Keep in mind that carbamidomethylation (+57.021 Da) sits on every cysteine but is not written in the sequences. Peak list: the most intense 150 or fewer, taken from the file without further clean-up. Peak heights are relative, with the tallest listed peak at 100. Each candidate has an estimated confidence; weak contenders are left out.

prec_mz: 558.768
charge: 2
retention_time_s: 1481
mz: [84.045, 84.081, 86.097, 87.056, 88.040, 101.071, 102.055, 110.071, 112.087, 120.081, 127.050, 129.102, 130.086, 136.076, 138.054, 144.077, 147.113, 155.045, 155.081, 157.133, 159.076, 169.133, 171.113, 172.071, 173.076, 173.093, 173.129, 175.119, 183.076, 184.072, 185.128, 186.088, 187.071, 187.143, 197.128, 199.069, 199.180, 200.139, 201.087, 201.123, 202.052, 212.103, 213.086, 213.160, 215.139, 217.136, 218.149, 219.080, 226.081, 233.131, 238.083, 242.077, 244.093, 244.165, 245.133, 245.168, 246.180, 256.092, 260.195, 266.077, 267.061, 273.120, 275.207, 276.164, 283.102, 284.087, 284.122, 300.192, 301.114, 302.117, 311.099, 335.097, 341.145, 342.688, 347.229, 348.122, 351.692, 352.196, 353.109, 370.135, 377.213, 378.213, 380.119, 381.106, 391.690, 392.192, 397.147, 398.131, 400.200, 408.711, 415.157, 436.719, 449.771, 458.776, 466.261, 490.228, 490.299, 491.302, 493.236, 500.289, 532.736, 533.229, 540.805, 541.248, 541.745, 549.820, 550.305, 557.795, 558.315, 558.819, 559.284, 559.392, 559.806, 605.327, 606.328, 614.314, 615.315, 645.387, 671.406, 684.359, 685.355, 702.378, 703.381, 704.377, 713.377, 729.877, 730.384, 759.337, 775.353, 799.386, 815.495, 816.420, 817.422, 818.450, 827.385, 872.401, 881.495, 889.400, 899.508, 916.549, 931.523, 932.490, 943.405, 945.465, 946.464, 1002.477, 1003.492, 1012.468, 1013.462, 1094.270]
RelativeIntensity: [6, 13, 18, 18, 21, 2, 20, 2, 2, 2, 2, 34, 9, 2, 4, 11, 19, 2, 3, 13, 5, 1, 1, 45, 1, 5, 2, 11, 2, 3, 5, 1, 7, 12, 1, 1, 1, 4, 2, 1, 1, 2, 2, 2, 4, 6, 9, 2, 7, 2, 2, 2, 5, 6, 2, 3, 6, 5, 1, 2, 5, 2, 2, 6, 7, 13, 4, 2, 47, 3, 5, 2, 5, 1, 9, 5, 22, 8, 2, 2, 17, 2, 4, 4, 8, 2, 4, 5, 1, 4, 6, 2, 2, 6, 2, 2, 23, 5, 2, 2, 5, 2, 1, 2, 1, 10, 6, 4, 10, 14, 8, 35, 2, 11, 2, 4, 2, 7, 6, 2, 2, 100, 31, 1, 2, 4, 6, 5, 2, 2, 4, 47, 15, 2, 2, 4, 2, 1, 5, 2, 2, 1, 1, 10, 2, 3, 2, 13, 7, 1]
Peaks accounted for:
  175.119 y1
  276.164 y2
  377.213 y3
  490.299 y4
  605.327 y5
  702.378 y6
  351.692 y6^2
  816.420 y7
  408.711 y7^2
  945.465 y8
  1002.477 y9
  172.071 b2
  301.114 b3
  415.157 b4
  684.359 y6-H2O
  342.688 y6-H2O^2
  799.386 y7-NH3
  400.200 y7-NH3^2
  493.236 y9-NH3^2
  155.045 b2-NH3
  283.102 b3-H2O
  284.087 b3-NH3
  397.147 b4-H2O
  398.131 b4-NH3
  87.056 a1
  144.077 a2
  273.120 a3
  159.076 internal GE-CO
  187.071 internal GE
  187.143 internal LT-CO
  197.128 internal LT-H2O
  212.103 internal NP
  213.086 internal PD
  215.139 internal LT
  226.081 internal EN-H2O
  244.093 internal EN
  341.145 internal ENP
  84.045 immonium E-H2O
  86.097 immonium L/I
  88.040 immonium D
  102.055 immonium E
  112.087 immonium R-NH3
  173.076 b2+i
  302.117 b3+i
  352.196 y6^2+i
  378.213 y3+i
  491.302 y4+i
  606.328 y5+i
  703.381 y6+i
  817.422 y7+i
  946.464 y8+i
Match: NGENPDLTTR
Confidence in the match: 99%
Formula: C44H73N15O19
Calculated mass: 1115.5207 Da
Cleavages seen: 9 of 9
Order not shown by the fragments: none

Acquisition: Proteolytic enzyme: trypsin.